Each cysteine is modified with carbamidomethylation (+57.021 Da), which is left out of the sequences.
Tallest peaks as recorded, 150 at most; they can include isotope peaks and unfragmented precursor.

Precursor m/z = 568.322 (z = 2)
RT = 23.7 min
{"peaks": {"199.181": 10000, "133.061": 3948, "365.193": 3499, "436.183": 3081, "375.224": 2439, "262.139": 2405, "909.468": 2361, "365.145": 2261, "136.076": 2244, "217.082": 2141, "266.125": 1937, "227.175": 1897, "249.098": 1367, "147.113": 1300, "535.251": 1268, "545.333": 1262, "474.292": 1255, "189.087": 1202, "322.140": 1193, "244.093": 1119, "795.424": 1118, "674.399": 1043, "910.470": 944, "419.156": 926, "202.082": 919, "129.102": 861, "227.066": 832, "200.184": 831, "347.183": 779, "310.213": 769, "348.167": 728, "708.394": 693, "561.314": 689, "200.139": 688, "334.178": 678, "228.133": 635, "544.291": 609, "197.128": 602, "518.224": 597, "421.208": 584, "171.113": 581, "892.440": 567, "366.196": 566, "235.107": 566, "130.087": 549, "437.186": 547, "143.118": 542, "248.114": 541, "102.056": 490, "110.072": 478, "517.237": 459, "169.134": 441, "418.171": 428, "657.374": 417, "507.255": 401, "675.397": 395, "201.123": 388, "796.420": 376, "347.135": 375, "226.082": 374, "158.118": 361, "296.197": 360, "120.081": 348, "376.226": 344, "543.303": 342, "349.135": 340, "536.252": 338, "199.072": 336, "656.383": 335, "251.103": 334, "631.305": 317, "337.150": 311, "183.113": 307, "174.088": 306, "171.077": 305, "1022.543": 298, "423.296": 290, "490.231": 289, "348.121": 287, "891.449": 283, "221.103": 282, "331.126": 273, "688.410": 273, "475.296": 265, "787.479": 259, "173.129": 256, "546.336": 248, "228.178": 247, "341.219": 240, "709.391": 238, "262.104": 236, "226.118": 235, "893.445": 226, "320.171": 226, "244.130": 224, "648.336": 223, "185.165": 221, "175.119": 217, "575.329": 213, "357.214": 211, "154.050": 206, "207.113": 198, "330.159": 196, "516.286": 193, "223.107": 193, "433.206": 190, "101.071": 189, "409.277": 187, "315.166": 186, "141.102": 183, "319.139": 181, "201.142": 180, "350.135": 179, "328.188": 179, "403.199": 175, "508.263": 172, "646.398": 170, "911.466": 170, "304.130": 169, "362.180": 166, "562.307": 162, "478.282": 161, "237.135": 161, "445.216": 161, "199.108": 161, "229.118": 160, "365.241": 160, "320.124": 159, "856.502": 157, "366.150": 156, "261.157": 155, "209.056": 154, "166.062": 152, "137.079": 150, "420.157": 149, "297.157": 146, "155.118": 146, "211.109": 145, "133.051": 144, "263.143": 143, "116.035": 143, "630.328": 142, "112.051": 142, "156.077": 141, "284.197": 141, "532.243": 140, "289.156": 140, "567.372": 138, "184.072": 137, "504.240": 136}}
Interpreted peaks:
129.102	y1-H2O
130.087	y1-NH3
136.076	immonium Y
137.079	immonium Y 13C
147.113	y1
199.181	a2
200.184	a2 13C
227.175	b2
228.178	b2 13C
244.130	y2-H2O
262.139	y2
263.143	y2 13C
284.197	AVI internal
297.157	INS-H2O internal
304.130	SYA-H2O internal
315.166	INS internal
322.140	SYA internal
328.188	VID internal
334.178	YAV internal
341.219	b3
347.135	NSY-H2O internal
357.214	y3-H2O
365.145	NSY internal
366.150	NSY internal 13C
375.224	y3
376.226	y3 13C
421.208	SYAV internal
436.183	NSYA internal
437.186	NSYA internal 13C
474.292	y4
475.296	y4 13C
545.333	y5
546.336	y5 13C
708.394	y6
709.391	y6 13C
795.424	y7
796.420	y7 13C
892.440	y8-NH3
893.445	y8-NH3 13C
909.468	y8
910.470	y8 13C
911.466	y8 13C2
1022.543	y9
Rank 1: LINSYAVIDK [0.99]
PTMs: none
Explained intensity: 47%
Cleavages seen: 9 of 9
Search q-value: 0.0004
Measured neutral mass: 1134.629 Da
Order not fixed by the main ion series: none

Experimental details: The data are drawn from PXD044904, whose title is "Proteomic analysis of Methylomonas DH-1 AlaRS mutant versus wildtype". Derived from Methylomonas sp. Conditions of this sample: strain: DH-1; material: cells; medium: nitrate mineral salts medium with 20% methane. Enzyme used for proteolysis: trypsin. These are HCD spectra acquired on Q Exactive Plus.